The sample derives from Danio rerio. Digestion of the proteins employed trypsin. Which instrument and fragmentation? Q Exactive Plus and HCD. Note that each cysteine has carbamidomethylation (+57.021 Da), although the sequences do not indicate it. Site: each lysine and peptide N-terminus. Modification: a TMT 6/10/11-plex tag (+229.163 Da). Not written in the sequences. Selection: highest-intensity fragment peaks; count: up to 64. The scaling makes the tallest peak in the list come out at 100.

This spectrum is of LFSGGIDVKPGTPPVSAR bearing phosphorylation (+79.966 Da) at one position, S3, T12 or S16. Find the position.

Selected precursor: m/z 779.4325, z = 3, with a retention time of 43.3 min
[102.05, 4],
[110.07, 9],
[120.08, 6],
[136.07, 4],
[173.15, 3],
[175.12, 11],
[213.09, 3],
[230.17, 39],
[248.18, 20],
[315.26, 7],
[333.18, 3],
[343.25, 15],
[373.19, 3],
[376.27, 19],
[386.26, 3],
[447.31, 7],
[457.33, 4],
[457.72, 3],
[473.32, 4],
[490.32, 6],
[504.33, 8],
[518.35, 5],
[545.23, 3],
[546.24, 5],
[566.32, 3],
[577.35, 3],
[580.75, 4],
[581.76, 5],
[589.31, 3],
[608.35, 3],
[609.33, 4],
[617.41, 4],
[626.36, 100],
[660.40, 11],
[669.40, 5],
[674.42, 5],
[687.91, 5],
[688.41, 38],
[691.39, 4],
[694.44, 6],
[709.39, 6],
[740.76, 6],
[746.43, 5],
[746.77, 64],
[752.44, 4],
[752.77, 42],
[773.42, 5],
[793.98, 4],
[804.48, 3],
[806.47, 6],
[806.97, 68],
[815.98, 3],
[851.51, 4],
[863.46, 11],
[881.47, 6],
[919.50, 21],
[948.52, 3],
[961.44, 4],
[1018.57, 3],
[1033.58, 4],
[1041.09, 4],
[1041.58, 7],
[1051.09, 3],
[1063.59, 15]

LFSGGIDVKPGT[+79.9663]PPVSAR, modified at T12. Ion(s) y3 at 333.18 and y6 at 626.36: match for T12, no match for S16. Putting the modification on T12 matches b9^2 at 688.41, b5 at 691.39 and b7 at 919.50; putting it on S3 does not.

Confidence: 99%
Identified fragments: imm F at 120.08, y1 at 175.12, cleaved tag at 230.17, a1 at 315.26, y3 at 333.18, b1 at 343.25, internal VK at 457.33, b2 at 490.32, b3 at 577.35, y6-H2O at 608.35, y6-NH3 at 609.33, y6 at 626.36, y11-H3PO4^2 at 660.40, internal DVKP at 669.40, b9^2 at 688.41, b5 at 691.39, y11^2 at 709.39, parent-H3PO4^3 at 746.77, parent-H2O^3 at 773.42, b6 at 804.48, b12-H3PO4^2 at 806.97, y9-H3PO4 at 863.46, b7 at 919.50, y17-H3PO4^2 at 948.52, y9 at 961.44, b8 at 1018.57